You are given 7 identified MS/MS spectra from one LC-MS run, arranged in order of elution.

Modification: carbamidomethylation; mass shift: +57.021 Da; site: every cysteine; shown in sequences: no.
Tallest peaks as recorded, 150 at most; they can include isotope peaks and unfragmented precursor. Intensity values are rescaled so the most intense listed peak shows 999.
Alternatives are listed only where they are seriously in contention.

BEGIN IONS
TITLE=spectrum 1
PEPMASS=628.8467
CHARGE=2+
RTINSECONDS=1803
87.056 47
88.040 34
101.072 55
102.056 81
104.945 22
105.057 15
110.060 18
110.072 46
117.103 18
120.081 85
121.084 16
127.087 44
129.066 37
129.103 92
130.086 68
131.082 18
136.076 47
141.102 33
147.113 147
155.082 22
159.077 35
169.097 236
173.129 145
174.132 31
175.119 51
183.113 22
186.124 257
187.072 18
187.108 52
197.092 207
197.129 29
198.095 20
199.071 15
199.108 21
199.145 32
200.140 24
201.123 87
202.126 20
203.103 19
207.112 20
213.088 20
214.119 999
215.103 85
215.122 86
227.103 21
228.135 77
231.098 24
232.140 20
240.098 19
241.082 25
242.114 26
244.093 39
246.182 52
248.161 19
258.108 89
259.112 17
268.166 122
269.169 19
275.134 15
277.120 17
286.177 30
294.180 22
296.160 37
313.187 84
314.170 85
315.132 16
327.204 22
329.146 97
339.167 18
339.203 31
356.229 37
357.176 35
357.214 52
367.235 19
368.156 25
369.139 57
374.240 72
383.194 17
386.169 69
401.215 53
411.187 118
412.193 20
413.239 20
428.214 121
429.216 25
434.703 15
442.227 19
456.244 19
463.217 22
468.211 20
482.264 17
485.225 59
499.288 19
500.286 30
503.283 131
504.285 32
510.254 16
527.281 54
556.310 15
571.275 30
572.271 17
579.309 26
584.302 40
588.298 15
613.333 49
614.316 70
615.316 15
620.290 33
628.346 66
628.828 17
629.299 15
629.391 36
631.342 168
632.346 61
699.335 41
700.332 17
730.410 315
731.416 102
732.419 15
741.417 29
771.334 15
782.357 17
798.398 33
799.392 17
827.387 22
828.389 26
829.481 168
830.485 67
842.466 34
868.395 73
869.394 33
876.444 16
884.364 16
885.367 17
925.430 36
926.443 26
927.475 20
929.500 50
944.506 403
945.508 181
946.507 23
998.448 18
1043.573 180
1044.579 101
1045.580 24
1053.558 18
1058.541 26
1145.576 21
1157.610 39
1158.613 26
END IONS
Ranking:
1. VNVDVVQEQVK 99%
Observed mass: 1255.679 Da
Marked peaks: 147.113 y_1 +K | 246.182 y_2 +V | 374.240 y_3 +Q | 503.283 y_4 +E | 631.342 y_5 +Q | 730.410 y_6 +V | 829.481 y_7 +V | 944.506 y_8 +D | 1043.573 y_9 +V | 1157.610 y_10 +N | 579.309 y_10(2+) | 214.119 b_2 +VN | 313.187 b_3 +V | 428.214 b_4 +D | 527.281 b_5 +V | 129.103 y_1-H2O | 130.086 y_1-NH3 | 356.229 y_3-H2O | 357.214 y_3-NH3 | 613.333 y_5-H2O | 614.316 y_5-NH3 | 927.475 y_8-NH3 | 197.092 b_2-NH3 | 296.160 b_3-NH3 | 411.187 b_4-NH3 | 510.254 b_5-NH3 | 186.124 a_2 | 499.288 a_5 | 187.108 int(VD-CO) | 199.145 int(VV) | 200.140 int(VQ-CO) | 215.103 int(VD) | 228.135 int(VQ) | 240.098 int(QE-H2O) | 258.108 int(QE) | 314.170 int(VDV) | 327.204 int(VVQ) | 329.146 int(NVD) | 339.167 int(VQE-H2O) | 357.176 int(VQE) | 368.156 int(QEQ-H2O) | 386.169 int(QEQ) | 413.239 int(VDVV) | 442.227 int(DVVQ) | 456.244 int(VVQE) | 87.056 imm N | 88.040 imm D | 101.072 imm Q | 102.056 imm E | 198.095 b_2-NH3 13C | 215.122 b_2 13C | 259.112 int(QE) 13C | 412.193 b_4-NH3 13C | 429.216 b_4 13C | 504.285 y_4 13C | 615.316 y_5-NH3 13C | 632.346 y_5 13C | 731.416 y_6 13C | 732.419 y_6 13C2 | 830.485 y_7 13C | 945.508 y_8 13C | 946.507 y_8 13C2 | 1044.579 y_9 13C | 1045.580 y_9 13C2 | 1158.613 y_10 13C

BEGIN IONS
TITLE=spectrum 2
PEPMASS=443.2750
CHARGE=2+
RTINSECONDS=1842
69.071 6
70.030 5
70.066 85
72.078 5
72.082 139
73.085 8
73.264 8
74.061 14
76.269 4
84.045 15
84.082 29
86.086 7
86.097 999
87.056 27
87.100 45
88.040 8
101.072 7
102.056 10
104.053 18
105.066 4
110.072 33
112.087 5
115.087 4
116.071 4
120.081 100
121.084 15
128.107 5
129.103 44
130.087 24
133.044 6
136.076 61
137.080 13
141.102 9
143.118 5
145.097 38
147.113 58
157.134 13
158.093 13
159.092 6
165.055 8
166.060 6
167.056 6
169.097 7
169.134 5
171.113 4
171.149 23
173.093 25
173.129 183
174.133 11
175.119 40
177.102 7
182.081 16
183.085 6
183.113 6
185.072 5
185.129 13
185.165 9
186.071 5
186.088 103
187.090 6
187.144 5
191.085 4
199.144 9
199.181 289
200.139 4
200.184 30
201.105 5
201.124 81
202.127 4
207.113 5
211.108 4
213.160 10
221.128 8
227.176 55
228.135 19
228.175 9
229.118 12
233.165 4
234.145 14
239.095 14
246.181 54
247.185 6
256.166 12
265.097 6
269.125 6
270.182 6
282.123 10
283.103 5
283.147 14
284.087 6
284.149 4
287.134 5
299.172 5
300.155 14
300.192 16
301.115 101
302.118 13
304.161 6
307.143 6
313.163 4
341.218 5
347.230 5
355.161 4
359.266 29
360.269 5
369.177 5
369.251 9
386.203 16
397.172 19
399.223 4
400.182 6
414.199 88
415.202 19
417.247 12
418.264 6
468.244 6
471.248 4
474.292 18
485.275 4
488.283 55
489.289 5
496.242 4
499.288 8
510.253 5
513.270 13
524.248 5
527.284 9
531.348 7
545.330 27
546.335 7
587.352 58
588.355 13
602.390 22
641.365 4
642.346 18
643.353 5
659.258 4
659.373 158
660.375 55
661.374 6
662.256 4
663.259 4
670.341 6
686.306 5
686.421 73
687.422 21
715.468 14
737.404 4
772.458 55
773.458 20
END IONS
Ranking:
1. LLNADIVK 99%
Observed mass: 884.535 Da
Marked peaks: 147.113 y_1 +K | 246.181 y_2 +V | 359.266 y_3 +I | 474.292 y_4 +D | 545.330 y_5 +A | 659.373 y_6 +N | 772.458 y_7 +L | 227.176 b_2 +LL | 341.218 b_3 +N | 527.284 b_5 +AD | 129.103 y_1-H2O | 130.087 y_1-NH3 | 641.365 y_6-H2O | 642.346 y_6-NH3 | 510.253 b_5-NH3 | 199.181 a_2 | 499.288 a_5 | 158.093 int(NA-CO) | 185.165 int(IV-CO) | 186.088 int(NA) | 200.139 int(LN-CO) | 201.124 int(DI-CO) | 213.160 int(IV) | 228.135 int(LN) | 229.118 int(DI) | 299.172 int(LNA) | 300.155 int(ADI) | 301.115 int(NAD) | 399.223 int(ADIV) | 414.199 int(LNAD) | 72.082 imm V | 84.082 imm K-NH3 | 86.097 imm L/I | 87.056 imm N | 88.040 imm D | 73.085 imm V 13C | 87.100 imm L/I 13C | 187.090 int(NA) 13C | 200.184 a_2 13C | 202.127 int(DI-CO) 13C | 247.185 y_2 13C | 302.118 int(NAD) 13C | 360.269 y_3 13C | 415.202 int(LNAD) 13C | 546.335 y_5 13C | 643.353 y_6-NH3 13C | 660.375 y_6 13C | 661.374 y_6 13C2 | 773.458 y_7 13C

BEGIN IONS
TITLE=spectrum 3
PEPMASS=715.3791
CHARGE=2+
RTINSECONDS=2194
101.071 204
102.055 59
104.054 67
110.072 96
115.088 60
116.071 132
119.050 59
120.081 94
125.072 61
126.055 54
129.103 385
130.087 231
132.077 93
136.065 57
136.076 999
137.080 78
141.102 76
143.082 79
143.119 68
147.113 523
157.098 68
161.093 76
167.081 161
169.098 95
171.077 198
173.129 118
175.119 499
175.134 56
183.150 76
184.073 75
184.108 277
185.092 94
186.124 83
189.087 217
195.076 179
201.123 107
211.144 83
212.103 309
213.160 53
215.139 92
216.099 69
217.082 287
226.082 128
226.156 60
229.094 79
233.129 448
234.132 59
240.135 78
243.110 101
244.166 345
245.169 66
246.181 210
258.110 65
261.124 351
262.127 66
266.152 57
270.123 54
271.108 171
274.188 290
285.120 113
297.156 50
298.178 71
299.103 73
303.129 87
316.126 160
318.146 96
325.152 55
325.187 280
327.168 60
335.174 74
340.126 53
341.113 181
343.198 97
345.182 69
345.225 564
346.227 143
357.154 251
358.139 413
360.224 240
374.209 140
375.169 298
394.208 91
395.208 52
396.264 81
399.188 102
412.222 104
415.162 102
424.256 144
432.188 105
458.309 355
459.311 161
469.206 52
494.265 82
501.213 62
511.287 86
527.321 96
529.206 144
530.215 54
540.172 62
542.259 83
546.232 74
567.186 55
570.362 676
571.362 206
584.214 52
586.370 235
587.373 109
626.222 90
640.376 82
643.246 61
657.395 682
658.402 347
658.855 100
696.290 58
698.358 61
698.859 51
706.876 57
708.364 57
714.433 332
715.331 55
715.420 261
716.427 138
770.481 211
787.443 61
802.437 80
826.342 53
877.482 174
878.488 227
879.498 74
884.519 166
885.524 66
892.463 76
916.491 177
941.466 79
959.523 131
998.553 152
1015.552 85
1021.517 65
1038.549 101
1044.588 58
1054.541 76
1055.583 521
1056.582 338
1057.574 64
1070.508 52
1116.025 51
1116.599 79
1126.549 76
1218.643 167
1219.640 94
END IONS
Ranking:
1. NPYGNNISPLNVK 99%
Observed mass: 1428.744 Da
Marked peaks: 147.113 y_1 +K | 246.181 y_2 +V | 360.224 y_3 +N | 570.362 y_5 +PL | 657.395 y_6 +S | 770.481 y_7 +I | 884.519 y_8 +N | 998.553 y_9 +N | 1055.583 y_10 +G | 1218.643 y_11 +Y | 212.103 b_2 +NP | 375.169 b_3 +Y | 432.188 b_4 +G | 546.232 b_5 +N | 129.103 y_1-H2O | 130.087 y_1-NH3 | 343.198 y_3-NH3 | 1038.549 y_10-NH3 | 195.076 b_2-NH3 | 357.154 b_3-H2O | 358.139 b_3-NH3 | 415.162 b_4-NH3 | 529.206 b_5-NH3 | 643.246 b_6-NH3 | 184.108 a_2 | 157.098 int(SP-CO) | 167.081 int(SP-H2O) | 173.129 int(IS-CO) | 183.150 int(PL-CO) | 185.092 int(SP) | 201.123 int(IS) | 211.144 int(PL) | 229.094 int(NN) | 233.129 int(PY-CO) | 261.124 int(PY) | 298.178 int(ISP) | 318.146 int(PYG) | 325.187 int(PLN) | 412.222 int(NISP) | 424.256 int(PLNV) | 136.076 imm Y | 137.080 imm Y 13C | 234.132 int(PY-CO) 13C | 262.127 int(PY) 13C | 571.362 y_5 13C | 658.402 y_6 13C | 885.524 y_8 13C | 1056.582 y_10 13C | 1219.640 y_11 13C
Likely also present: SEVTVNAQLQQSK/2 at m/z 716.38, with 217.082 b_2 | 802.437 y_7 | 916.491 y_8 | 1015.552 y_9 | 1116.599 y_10

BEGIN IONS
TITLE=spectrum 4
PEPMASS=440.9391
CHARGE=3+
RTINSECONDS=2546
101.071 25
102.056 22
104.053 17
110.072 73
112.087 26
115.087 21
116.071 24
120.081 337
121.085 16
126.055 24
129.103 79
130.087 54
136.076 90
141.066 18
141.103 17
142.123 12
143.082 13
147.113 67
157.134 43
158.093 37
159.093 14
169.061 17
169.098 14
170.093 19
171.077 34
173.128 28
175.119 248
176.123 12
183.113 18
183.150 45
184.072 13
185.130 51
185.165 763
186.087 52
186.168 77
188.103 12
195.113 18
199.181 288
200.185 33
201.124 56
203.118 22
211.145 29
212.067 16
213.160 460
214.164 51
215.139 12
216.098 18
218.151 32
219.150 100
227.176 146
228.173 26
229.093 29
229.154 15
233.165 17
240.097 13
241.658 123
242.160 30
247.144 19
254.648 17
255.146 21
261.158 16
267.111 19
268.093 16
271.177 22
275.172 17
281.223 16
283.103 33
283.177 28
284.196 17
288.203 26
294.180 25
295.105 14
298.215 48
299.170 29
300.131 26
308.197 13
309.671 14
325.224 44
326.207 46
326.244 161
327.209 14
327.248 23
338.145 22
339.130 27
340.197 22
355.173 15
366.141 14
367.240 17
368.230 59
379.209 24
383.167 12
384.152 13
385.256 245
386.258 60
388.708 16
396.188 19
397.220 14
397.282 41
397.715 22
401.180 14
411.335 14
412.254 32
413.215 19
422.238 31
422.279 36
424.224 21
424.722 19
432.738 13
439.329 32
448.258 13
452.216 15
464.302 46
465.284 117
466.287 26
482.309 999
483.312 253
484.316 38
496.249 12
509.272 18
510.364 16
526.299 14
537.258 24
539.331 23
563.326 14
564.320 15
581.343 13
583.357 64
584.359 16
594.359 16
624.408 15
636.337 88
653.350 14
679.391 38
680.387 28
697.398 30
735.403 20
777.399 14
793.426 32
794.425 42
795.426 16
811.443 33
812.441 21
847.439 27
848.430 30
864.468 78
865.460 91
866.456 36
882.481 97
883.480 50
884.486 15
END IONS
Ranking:
1. LVIIANNTPPLR 99%
Observed mass: 1319.795 Da
Marked peaks: 175.119 y_1 +R | 288.203 y_2 +L | 385.256 y_3 +P | 482.309 y_4 +P | 241.658 y_4(2+) | 583.357 y_5 +T | 697.398 y_6 +N | 811.443 y_7 +N | 882.481 y_8 +A | 213.160 b_2 +LV | 326.244 b_3 +I | 439.329 b_4 +I | 510.364 b_5 +A | 624.408 b_6 +N | 158.093 y_1-NH3 | 271.177 y_2-NH3 | 368.230 y_3-NH3 | 464.302 y_4-H2O | 465.284 y_4-NH3 | 283.177 y_5-H2O(2+) | 679.391 y_6-H2O | 340.197 y_6-H2O(2+) | 793.426 y_7-H2O | 397.220 y_7-H2O(2+) | 397.715 y_7-NH3(2+) | 864.468 y_8-H2O | 865.460 y_8-NH3 | 432.738 y_8-H2O(2+) | 185.165 a_2 | 411.335 a_4 | 157.134 int(IA-CO) | 183.150 int(PL-CO) | 185.130 int(IA) | 186.087 int(AN) | 188.103 int(NT-CO) | 195.113 int(PP) | 199.181 int(II-CO) | 211.145 int(PL) | 216.098 int(NT) | 227.176 int(II) | 229.093 int(NN) | 298.215 int(IIA) | 299.170 int(IAN) | 300.131 int(ANN) | 308.197 int(PPL) | 397.282 int(VIIA) | 401.180 int(ANNT) | 412.254 int(IIAN) | 413.215 int(IANN) | 112.087 imm R-NH3 | 176.123 y_1 13C | 186.168 a_2 13C | 200.185 int(II-CO) 13C | 214.164 b_2 13C | 242.160 y_4(2+) 13C | 327.248 b_3 13C | 386.258 y_3 13C | 466.287 y_4-NH3 13C | 483.312 y_4 13C | 484.316 y_4 13C2 | 584.359 y_5 13C | 812.441 y_7 13C | 866.456 y_8-NH3 13C | 883.480 y_8 13C | 884.486 y_8 13C2

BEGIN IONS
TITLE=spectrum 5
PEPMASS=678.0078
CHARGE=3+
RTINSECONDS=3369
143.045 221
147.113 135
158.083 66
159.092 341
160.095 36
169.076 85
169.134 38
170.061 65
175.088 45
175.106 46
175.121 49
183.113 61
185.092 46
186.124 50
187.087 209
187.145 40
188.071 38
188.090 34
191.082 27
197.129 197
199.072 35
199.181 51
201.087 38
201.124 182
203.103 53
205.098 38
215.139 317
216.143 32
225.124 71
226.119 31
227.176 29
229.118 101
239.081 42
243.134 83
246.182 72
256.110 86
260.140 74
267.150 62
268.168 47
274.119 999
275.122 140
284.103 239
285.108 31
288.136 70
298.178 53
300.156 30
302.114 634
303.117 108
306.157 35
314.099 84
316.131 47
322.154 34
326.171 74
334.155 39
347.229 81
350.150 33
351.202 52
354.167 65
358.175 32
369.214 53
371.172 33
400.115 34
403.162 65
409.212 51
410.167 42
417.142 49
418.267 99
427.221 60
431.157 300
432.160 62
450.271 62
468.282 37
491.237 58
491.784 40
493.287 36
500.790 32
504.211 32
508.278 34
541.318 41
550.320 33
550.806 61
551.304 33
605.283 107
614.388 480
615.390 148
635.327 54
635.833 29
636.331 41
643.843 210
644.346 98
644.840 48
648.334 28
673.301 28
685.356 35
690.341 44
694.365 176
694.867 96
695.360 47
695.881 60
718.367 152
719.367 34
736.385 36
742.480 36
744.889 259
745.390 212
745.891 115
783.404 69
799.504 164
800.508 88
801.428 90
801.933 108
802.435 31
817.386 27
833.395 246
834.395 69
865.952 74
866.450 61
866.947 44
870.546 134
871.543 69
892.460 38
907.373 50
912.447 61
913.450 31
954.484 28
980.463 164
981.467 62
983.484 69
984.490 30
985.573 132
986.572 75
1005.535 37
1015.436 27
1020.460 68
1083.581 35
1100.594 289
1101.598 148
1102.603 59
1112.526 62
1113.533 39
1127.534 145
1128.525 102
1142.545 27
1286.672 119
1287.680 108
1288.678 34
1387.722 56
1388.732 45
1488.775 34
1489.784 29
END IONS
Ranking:
1. DWEITTWDDAGKPVATVK 99%
Observed mass: 2031.002 Da
Marked peaks: 147.113 y_1 +K | 246.182 y_2 +V | 347.229 y_3 +T | 418.267 y_4 +A | 614.388 y_6 +PV | 742.480 y_7 +K | 799.504 y_8 +G | 870.546 y_9 +A | 985.573 y_10 +D | 493.287 y_10(2+) | 1100.594 y_11 +D | 550.806 y_11(2+) | 1286.672 y_12 +W | 643.843 y_12(2+) | 1387.722 y_13 +T | 694.365 y_13(2+) | 1488.775 y_14 +T | 744.889 y_14(2+) | 801.428 y_15(2+) +I | 865.952 y_16(2+) +E | 302.114 b_2 +DW | 431.157 b_3 +E | 201.124 y_4-NH3(2+) | 635.327 y_12-NH3(2+) | 685.356 y_13-H2O(2+) | 284.103 b_2-H2O | 274.119 a_2 | 403.162 a_3 | 169.134 int(PV-CO) | 175.106 int(TT-CO) | 185.092 int(TT-H2O) | 186.124 int(GK) | 187.145 int(IT-CO) | 197.129 int(PV) | 203.103 int(TT) | 215.139 int(IT) | 260.140 int(TW-CO) | 268.168 int(PVA) | 288.136 int(TW) | 316.131 int(WE) | 369.214 int(PVAT) | 417.142 int(WDD) | 468.282 int(PVATV) | 504.211 int(TTWD) | 159.092 imm W | 160.095 imm W 13C | 216.143 int(IT) 13C | 275.122 a_2 13C | 285.108 b_2-H2O 13C | 303.117 b_2 13C | 432.160 b_3 13C | 551.304 y_11(2+) 13C | 615.390 y_6 13C | 635.833 y_12-NH3(2+) 13C | 636.331 y_12-NH3(2+) 13C2 | 644.346 y_12(2+) 13C | 694.867 y_13(2+) 13C | 745.390 y_14(2+) 13C | 745.891 y_14(2+) 13C2 | 800.508 y_8 13C | 801.933 y_15(2+) 13C | 802.435 y_15(2+) 13C2 | 866.450 y_16(2+) 13C | 866.947 y_16(2+) 13C2 | 871.543 y_9 13C | 986.572 y_10 13C | 1101.598 y_11 13C | 1102.603 y_11 13C2 | 1287.680 y_12 13C | 1288.678 y_12 13C2 | 1388.732 y_13 13C | 1489.784 y_14 13C
Likely also present: EIEAEFQDFVK/2 at m/z 677.83, with 243.134 b_2 | 508.278 y_4 | 783.404 y_6 | 912.447 y_7 | 983.484 y_8 | 1112.526 y_9

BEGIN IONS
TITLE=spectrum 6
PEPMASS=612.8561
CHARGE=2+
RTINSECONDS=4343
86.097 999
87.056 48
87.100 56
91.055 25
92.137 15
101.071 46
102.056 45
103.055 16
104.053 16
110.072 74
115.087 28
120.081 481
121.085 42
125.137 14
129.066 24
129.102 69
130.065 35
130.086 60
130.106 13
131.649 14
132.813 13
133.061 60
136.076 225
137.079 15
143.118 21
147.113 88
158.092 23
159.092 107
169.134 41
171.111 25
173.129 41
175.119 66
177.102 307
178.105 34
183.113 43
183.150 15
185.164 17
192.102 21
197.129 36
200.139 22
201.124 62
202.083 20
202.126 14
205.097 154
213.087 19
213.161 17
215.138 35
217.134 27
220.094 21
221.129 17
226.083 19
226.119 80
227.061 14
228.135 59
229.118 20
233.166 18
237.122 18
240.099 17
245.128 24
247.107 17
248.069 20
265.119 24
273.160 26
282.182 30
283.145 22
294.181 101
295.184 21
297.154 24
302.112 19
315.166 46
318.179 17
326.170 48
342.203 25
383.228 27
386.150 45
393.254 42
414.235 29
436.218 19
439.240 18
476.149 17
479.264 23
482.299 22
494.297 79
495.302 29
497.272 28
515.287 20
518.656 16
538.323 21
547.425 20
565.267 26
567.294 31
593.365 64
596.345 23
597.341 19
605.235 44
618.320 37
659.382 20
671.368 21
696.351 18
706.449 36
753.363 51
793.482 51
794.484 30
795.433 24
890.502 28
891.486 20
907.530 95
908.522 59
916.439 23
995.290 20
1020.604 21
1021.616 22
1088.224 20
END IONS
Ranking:
1. GFINSLVTVFK 99%
Observed mass: 1223.698 Da
Marked peaks: 147.113 y_1 +K | 294.181 y_2 +F | 494.297 y_4 +TV | 593.365 y_5 +V | 706.449 y_6 +L | 793.482 y_7 +S | 907.530 y_8 +N | 1020.604 y_9 +I | 205.097 b_2 +GF | 318.179 b_3 +I | 129.102 y_1-H2O | 130.086 y_1-NH3 | 890.502 y_8-NH3 | 177.102 a_2 | 173.129 int(SL-CO) | 183.113 int(SL-H2O) | 185.164 int(LV-CO) | 200.139 int(IN-CO) | 201.124 int(SL) | 202.083 int(NS) | 213.161 int(LV) | 228.135 int(IN) | 297.154 int(INS-H2O) | 315.166 int(INS) | 414.235 int(NSLV) | 86.097 imm L/I | 87.056 imm N | 120.081 imm F | 87.100 imm L/I 13C | 121.085 imm F 13C | 130.106 y_1-H2O 13C | 178.105 a_2 13C | 202.126 int(SL) 13C | 295.184 y_2 13C | 495.302 y_4 13C | 794.484 y_7 13C | 1021.616 y_9 13C

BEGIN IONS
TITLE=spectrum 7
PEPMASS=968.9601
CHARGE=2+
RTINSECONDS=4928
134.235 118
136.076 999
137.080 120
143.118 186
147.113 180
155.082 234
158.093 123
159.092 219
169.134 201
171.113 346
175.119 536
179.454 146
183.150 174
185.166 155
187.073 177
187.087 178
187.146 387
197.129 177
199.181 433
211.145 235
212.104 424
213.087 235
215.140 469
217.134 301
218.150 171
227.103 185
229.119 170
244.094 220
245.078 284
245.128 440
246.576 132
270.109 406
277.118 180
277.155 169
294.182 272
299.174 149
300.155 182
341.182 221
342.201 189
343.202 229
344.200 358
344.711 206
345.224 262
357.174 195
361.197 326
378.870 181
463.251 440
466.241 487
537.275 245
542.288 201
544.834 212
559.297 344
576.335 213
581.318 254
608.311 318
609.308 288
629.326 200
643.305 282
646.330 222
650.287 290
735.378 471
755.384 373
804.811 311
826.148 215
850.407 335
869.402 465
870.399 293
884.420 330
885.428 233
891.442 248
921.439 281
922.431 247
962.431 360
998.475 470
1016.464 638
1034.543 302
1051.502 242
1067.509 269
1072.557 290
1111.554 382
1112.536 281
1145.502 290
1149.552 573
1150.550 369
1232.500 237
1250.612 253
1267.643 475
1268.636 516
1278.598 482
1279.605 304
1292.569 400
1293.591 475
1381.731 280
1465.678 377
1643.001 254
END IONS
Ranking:
1. IYGPDVFEFPEFSDFK 99%
Observed mass: 1935.906 Da
Marked peaks: 147.113 y_1 +K | 294.182 y_2 +F | 643.305 y_5 +FSD | 869.402 y_7 +PE | 1016.464 y_8 +F | 1145.502 y_9 +E | 1292.569 y_10 +F | 277.155 b_2 +IY | 921.439 b_8 | 998.475 y_8-H2O | 136.076 imm Y | 137.080 imm Y 13C | 870.399 y_7 13C

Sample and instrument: The proteins were cleaved with trypsin. Which fragmentation method? HCD.